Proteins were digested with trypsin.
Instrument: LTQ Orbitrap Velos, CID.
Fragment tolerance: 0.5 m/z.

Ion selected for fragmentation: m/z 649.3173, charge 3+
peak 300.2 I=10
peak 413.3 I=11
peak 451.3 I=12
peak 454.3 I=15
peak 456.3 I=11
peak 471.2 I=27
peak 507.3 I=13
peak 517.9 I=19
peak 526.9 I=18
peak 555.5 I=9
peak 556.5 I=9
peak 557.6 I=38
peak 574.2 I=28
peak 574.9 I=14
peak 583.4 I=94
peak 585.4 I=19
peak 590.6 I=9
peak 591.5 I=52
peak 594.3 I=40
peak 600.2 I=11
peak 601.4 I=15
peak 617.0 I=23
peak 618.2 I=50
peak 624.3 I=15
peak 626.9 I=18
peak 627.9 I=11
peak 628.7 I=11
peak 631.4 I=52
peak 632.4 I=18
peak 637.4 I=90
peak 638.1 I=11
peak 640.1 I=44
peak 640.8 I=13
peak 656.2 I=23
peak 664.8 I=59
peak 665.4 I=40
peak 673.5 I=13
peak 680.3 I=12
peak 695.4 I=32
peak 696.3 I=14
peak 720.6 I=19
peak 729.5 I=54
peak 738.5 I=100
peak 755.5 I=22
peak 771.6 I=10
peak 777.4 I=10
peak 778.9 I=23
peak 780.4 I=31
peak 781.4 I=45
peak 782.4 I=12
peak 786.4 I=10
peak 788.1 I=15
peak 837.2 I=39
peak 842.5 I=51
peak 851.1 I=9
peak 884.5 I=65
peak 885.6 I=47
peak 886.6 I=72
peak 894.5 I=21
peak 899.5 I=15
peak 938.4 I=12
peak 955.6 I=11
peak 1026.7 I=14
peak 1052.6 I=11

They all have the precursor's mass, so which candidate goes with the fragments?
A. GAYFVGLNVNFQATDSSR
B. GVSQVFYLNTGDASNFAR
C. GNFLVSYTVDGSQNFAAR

Option B.

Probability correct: 99%
Fragment matches:
m/z 454.3: b5-NH3
m/z 471.2: b5
m/z 507.3: y4
m/z 526.9: y10^2+
m/z 555.5: b10^2+
m/z 583.4: y11^2+
m/z 594.3: y5
m/z 618.2: b6
m/z 664.8: y12^2+
m/z 665.4: y6
m/z 720.6: b14^2+
m/z 738.5: y13^2+
m/z 777.4: b15^2+
m/z 780.4: y7
m/z 781.4: b7
m/z 782.4: b7 isotope
m/z 788.1: y14^2+
m/z 837.2: y8
m/z 851.1: b16^2+
m/z 886.6: b17^2+
m/z 894.5: b8
m/z 938.4: y9
m/z 1052.6: y10